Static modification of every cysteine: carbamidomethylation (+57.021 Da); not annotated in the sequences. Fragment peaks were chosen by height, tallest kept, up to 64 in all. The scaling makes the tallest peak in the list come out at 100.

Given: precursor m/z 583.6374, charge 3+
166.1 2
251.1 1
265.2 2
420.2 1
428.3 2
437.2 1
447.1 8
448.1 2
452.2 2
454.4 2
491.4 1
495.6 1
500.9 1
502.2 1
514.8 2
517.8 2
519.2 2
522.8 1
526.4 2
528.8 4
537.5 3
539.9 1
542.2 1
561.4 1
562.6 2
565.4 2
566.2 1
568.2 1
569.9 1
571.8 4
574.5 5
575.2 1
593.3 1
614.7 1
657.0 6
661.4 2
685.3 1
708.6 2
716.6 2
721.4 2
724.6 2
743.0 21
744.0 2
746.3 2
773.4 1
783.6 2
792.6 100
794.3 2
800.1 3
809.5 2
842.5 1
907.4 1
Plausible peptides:
1) KLSVPTSEWQRGDVF, very high
Modifications: none
Molecular formula: C79H121N21O24
Theoretical neutral mass: 1747.8893 Da
Mass error: +0.6 ppm
Share of listed intensity explained: 62%
Precursor neutral mass: 1747.890 Da
Peptide ends: one end was not made by the enzyme
Order taken from the database: K1-S7, E8-W9, Q10-R11, G12-D13
Fragment matches:
* 265.2 = y2
* 514.8 = b9++
* 519.2 = y8++
* 528.8 = b14+++
* 657.0 = b11++
* 743.0 = b13++
* 792.6 = b14++

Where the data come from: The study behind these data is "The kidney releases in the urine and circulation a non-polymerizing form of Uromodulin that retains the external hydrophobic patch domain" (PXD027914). Origin (species): Homo sapiens. Experimental condition: method: Orbitrap Fusion Lumos, chymotrypsin digest, CID. Protein digestion was performed with chymotrypsin. Fragmentation technique: CID. Fragment masses are of low resolution, good to about 0.5 m/z.